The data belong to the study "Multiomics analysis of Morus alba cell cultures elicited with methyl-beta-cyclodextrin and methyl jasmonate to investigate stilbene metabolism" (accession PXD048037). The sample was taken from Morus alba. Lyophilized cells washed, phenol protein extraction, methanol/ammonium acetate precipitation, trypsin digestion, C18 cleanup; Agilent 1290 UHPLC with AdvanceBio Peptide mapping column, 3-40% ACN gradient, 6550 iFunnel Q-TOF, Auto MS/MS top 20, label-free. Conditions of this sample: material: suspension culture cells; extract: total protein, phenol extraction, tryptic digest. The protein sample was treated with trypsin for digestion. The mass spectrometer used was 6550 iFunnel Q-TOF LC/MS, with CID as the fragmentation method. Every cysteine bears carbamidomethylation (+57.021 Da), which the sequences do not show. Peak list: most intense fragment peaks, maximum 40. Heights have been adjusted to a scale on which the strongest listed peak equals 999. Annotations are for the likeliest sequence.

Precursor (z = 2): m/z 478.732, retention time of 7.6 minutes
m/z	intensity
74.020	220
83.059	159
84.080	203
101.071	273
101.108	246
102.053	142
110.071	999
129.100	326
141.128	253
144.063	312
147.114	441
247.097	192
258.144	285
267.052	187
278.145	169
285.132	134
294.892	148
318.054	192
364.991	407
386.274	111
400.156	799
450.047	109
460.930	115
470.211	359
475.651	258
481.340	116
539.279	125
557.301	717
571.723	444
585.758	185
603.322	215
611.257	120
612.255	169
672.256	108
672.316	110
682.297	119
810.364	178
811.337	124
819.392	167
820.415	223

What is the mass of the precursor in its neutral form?
M = (m/z − 1.00728) × 2 = 955.449 Da.

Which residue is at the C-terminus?
Lysine (K).

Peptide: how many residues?
Residue count: 8.

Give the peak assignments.
y1 +K (147.114); y5 (557.301); y7 +FD (819.392); b2 +HF (285.132); b3 +D (400.156); b5 +PN (611.257); b6 +A (682.297); b7 +Q (810.364); y1-H2O (129.100); y2-NH3 (258.144); parent-NH3++ (470.211); K-NH3 immonium (84.080); Q immonium (101.071); K immonium (101.108); H immonium (110.071)

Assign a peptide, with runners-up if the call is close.
HFDPNAQK [98%]